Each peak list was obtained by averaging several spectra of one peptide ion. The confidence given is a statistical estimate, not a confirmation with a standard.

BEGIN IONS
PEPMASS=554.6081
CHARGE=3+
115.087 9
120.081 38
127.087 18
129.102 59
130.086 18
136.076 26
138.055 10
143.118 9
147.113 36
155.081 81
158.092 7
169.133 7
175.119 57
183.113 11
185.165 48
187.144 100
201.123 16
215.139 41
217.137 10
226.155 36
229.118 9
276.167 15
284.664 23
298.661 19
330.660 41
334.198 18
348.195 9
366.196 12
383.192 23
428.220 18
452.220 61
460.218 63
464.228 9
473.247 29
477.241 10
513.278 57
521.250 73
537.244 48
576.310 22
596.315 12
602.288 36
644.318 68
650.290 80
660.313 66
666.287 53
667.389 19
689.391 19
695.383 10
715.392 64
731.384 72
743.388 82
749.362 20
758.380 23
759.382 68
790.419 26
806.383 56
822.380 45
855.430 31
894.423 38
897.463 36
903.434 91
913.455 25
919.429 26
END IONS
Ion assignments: 903.434 [y9], 650.290 [y6], 521.250 [y5], 731.384 [a6], 759.382 [b6], 660.313 [b5], 452.220 [y9²⁺], 513.278 [b4], 175.119 [y1], 806.383 [y8], 330.660 [b5²⁺], 913.455 [b8], 383.192 [internal-PGVE], 749.362 [y7], 127.087 [b2-NH3²⁺], 276.167 [y2], 596.315 [b5-CH4SO], 695.383 [b6-CH4SO], 464.228 [y4], 158.092 [y1-NH3]
Ranked matches: {"IRNEM(+15.99)VPGVEGGMTR": "firm"}
PTMs: oxidation on M5
Molecular formula: C67H116N22O23S2
Matched intensity: 38%
Bonds covered: 10 of 14
Protein match: Aconitate hydratase A (acnA, P25516)
Position in protein: 726-740

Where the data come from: The sample originates from Escherichia coli. Fragmentation used: HCD.